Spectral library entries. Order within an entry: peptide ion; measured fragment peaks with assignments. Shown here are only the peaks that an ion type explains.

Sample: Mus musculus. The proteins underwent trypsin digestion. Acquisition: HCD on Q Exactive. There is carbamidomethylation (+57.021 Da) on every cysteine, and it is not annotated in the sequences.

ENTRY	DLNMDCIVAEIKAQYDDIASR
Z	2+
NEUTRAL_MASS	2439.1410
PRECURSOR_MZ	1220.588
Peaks
175.118: 0.81 "y1", 200.139: 0.15 "internal KA", 201.122: 0.39 "a2", 228.134: 0.32 "internal LN", 229.117: 0.28 "b2"
262.150: 0.21 "y2", 315.165: 0.16 "a3", 333.187: 0.38 "y3", 343.160: 0.48 "b3", 446.271: 0.75 "y4"
561.298: 0.61 "y5", 676.323: 0.19 "y6", 839.382: 0.39 "y7", 926.465: 0.20 "y16++", 931.423: 0.17 "b16-H2O++"
967.446: 0.46 "y8", 1038.482: 1.00 "y9", 1166.581: 0.62 "y10", 1279.663: 0.42 "y11", 1408.702: 0.39 "y12"
1479.744: 0.91 "y13", 1578.812: 0.74 "y14", 1691.888: 0.18 "y15", 1851.921: 0.18 "y16"
Probability: 90%

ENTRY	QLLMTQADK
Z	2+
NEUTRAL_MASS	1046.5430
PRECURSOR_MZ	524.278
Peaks
84.045: 0.22 "Q-NH3 immonium", 84.081: 0.29 "K-NH3 immonium", 86.096: 1.00 "L/I immonium", 101.071: 0.18 "a1", 104.053: 0.10 "M immonium"
129.102: 0.30 "y1-H2O", 130.086: 0.18 "y1-NH3", 147.112: 0.18 "y1", 214.154: 0.21 "a2", 224.138: 0.20 "b2-H2O"
225.122: 0.06 "b2-NH3", 233.096: 0.05 "internal MT", 242.150: 0.12 "b2", 262.138: 0.12 "y2", 301.150: 0.06 "internal TQA"
333.175: 0.16 "y3", 337.224: 0.08 "b3-H2O", 338.207: 0.09 "b3-NH3", 444.207: 0.10 "y4-NH3", 461.235: 0.09 "y4"
474.233: 0.06 "internal LMTQ", 515.273: 0.14 "precursor-H2O++", 562.281: 0.38 "y5", 693.322: 0.23 "y6", 806.407: 0.25 "y7"
Probability: 99%

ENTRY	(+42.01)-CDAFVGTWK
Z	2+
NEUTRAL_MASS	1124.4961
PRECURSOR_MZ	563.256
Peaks
84.081: 0.16 "K-NH3 immonium", 88.039: 0.22 "D immonium", 120.080: 0.42 "F immonium", 129.101: 0.18 "y1-H2O", 147.112: 0.29 "y1"
159.091: 0.21 "W immonium", 175.053: 0.48 "a1", 203.047: 1.00 "b1", 318.075: 0.46 "b2", 333.191: 0.27 "y2"
334.138: 0.23 "internal DAF", 389.111: 0.23 "b3", 473.248: 0.20 "y4-H2O", 491.259: 0.42 "y4", 590.325: 0.27 "y5"
737.395: 0.20 "y6", 923.458: 0.23 "y8"
Probability: 99%

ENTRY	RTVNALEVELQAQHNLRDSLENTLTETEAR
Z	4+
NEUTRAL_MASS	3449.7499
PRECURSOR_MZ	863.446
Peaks
242.148: 0.11 "internal LQ", 246.155: 0.43 "y2", 328.197: 0.10 "b6++", 392.718: 0.16 "b7++", 442.253: 0.19 "b8++"
476.246: 0.24 "y4", 506.772: 0.17 "b9++", 542.303: 0.27 "b5", 605.288: 0.22 "y5", 655.386: 0.28 "b6"
706.334: 0.89 "y6", 725.705: 0.13 "b19+++", 784.429: 1.00 "b7", 806.422: 0.27 "b21+++", 813.745: 0.12 "y21+++"
819.420: 0.39 "y7", 844.434: 0.29 "b22+++", 852.440: 0.13 "b15++", 858.943: 0.21 "precursor-H2O++++", 859.190: 0.37 "precursor-NH3++++"
859.439: 0.63 "precursor-NH3++++ iso1", 878.117: 0.19 "b23+++", 883.497: 0.43 "b8", 920.467: 0.15 "y8", 931.465: 0.22 "y16++"
931.967: 0.28 "y16++ iso1", 984.546: 0.13 "a9", 999.994: 0.57 "y17++", 1012.540: 0.93 "b9", 1034.510: 0.28 "y9"
1055.513: 0.13 "y18-NH3++", 1064.022: 0.36 "y18++", 1091.032: 0.12 "y19-NH3++", 1099.541: 0.91 "y19++", 1125.628: 0.29 "b10"
1155.062: 0.26 "y20-NH3++", 1209.129: 0.12 "b21++", 1211.597: 0.10 "y21-NH3++", 1220.114: 0.32 "y21++", 1253.681: 0.13 "b11"
1284.630: 0.18 "y22++", 1363.674: 0.13 "y12", 1452.781: 0.11 "b13"
Probability: 99%

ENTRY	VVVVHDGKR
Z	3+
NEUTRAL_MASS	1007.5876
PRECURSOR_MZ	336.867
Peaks
72.081: 1.00 "V immonium", 84.081: 0.32 "K-NH3 immonium", 88.039: 0.04 "D immonium", 110.071: 0.47 "H immonium", 112.087: 0.12 "R-NH3 immonium"
158.092: 0.05 "y1-NH3", 171.148: 0.50 "a2", 175.118: 0.33 "y1", 199.143: 0.18 "b2", 237.134: 0.05 "internal VH"
306.663: 0.44 "y5++", 356.198: 0.13 "y6++", 360.235: 0.14 "y3", 405.731: 0.08 "y7++", 475.261: 0.14 "y4"
612.319: 0.21 "y5", 711.387: 0.11 "y6"
Probability: 90%

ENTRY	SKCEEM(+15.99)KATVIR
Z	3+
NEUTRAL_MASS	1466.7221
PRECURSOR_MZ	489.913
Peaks
102.055: 0.07 "E immonium", 112.087: 0.07 "R-NH3 immonium", 133.043: 0.14 "C(cam) immonium", 158.092: 0.14 "y1-NH3", 175.118: 0.69 "y1"
198.123: 0.09 "b2-H2O", 199.107: 0.07 "b2-NH3", 216.134: 0.25 "b2", 271.175: 0.20 "y2-NH3", 288.203: 0.15 "y2"
344.228: 0.07 "y6++", 376.164: 0.10 "b3", 385.747: 0.09 "y7-CH4SO++", 387.271: 0.23 "y3", 417.745: 0.09 "y7++"
419.122: 0.20 "internal CEE", 468.581: 0.16 "precursor-CH4SO+++", 514.789: 0.08 "y9-CH4SO++", 541.345: 0.06 "y5-H2O", 546.787: 0.05 "y9++"
559.355: 1.00 "y5", 594.804: 0.64 "y10-CH4SO++", 617.797: 0.06 "y10-H2O++", 618.292: 0.07 "y10-NH3++", 626.803: 0.31 "y10++"
634.246: 0.06 "b5", 687.449: 0.29 "y6", 717.285: 0.07 "b6-CH4SO", 770.486: 0.16 "y7-CH4SO", 899.529: 0.16 "y8-CH4SO"
963.527: 0.04 "y8"
Probability: 99%